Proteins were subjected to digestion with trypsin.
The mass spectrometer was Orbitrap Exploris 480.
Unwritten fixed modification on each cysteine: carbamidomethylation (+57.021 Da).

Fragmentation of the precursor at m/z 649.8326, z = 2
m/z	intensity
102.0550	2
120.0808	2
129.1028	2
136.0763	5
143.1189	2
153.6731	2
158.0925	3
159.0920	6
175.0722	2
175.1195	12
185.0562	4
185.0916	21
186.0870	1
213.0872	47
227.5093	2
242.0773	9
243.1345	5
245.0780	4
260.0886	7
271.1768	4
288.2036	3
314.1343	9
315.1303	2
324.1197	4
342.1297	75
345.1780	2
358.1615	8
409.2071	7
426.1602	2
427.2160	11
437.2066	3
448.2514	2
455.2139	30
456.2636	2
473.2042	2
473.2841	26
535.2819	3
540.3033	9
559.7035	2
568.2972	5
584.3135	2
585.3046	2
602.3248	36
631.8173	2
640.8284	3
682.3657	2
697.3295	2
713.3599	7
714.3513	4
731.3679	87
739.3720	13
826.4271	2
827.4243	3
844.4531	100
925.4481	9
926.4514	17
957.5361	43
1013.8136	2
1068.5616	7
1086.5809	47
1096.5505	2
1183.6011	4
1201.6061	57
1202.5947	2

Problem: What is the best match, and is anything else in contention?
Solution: PDELLEEGQLR
Match confidence: 0.99

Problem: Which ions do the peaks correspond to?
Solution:
mz,ion
175.1195,y1
288.2036,y2
473.2841,y4
602.3248,y5
731.3679,y6
844.4531,y7
957.5361,y8
1086.5809,y9
1201.6061,y10
213.0872,b2
342.1297,b3
455.2139,b4
568.2972,b5
158.0925,y1-NH3
271.1768,y2-NH3
584.3135,y5-H2O
585.3046,y5-NH3
713.3599,y6-H2O
827.4243,y7-NH3
1068.5616,y9-H2O
535.2819,y9-NH3(2+)
1183.6011,y10-H2O
324.1197,b3-H2O
437.2066,b4-H2O
185.0916,a2
314.1343,a3
427.2160,a4
540.3033,a5
640.8284,parent-H2O(2+)
186.0870,int. GQ
243.1345,int. EL
245.0780,int. DE
315.1303,int. EGQ
358.1615,int. DEL
102.0550,immonium E

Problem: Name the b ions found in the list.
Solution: b2, b3, b4 and b5.

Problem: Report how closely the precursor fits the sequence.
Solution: The calculated m/z equals 649.8330; accordingly, the error equals -0.6 ppm.

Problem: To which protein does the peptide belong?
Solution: Cytochrome c oxidase subunit 2 (COX2, P00410), residues 149 to 159.

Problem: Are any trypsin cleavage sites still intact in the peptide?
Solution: No missed sites.